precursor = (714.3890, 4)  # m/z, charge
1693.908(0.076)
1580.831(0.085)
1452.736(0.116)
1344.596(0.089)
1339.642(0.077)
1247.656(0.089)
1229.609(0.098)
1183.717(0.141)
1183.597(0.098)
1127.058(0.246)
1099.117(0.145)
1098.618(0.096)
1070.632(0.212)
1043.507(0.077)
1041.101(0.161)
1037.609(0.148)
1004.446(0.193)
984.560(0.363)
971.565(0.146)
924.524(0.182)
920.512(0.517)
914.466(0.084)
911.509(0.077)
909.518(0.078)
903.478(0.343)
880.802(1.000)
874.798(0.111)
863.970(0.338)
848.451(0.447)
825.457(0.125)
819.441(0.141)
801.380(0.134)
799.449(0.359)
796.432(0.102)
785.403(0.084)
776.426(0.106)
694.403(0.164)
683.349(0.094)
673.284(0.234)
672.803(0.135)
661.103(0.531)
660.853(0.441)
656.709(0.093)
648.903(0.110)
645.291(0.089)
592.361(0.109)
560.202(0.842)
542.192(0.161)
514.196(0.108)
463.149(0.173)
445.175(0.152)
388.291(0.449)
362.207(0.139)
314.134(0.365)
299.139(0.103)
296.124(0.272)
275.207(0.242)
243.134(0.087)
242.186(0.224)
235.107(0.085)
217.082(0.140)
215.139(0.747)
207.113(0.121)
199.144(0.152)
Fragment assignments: 275.207 is y2, 388.291 is y3, 971.565 is y8, 1070.632 is y9, 1183.717 is y10, 592.361 is y10^2, 648.903 is y11^2, 799.449 is y14^2, 863.970 is y15^2, 920.512 is y16^2, 984.560 is y17^2, 656.709 is y17^3, 1041.101 is y18^2, 694.403 is y18^3, 1098.618 is y19^2, 776.426 is y20^3, 819.441 is y21^3, 848.451 is y22^3, 880.802 is y23^3, 660.853 is y23^4, 215.139 is b2, 903.478 is b24^3, 911.509 is y16-H2O^2, 217.082 is int SE, 242.186 is int IK, 243.134 is int LE, 296.124 is int PSE-H2O, 314.134 is int PSE, 445.175 is int PSEM, 463.149 is int SEMD, 560.202 is int PSEMD, 673.284 is int PSEMDI, 661.103 is y23^4 isotope, 1099.117 is y19^2 isotope
Potential peptides:
* TLPSEMDIKLEGDEIIVTRPNDLKK [high]
Formula: C124H212N32O42S | Precursor mass error: +3.9 ppm | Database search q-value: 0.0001 | Neutral mass: 2853.527 Da

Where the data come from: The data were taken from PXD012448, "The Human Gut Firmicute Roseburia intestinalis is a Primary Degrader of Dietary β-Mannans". Sample species: Roseburia intestinalis L1-82. The study asks how the gut Firmicute Roseburia intestinalis degrades dietary β-mannans. Cultures grown on YCFA with glucose or acetylated galactoglucomannan (AcGGM) as sole carbon source were compared by label-free proteomics of gel-fractionated proteins. The sample: strain: L1-82; genome: PRJNA30005; medium: YCFA with 0.5% glucose; time: mid-exponential phase. The protease used was trypsin. Instrument used: Q Exactive. Fragmentation used: HCD.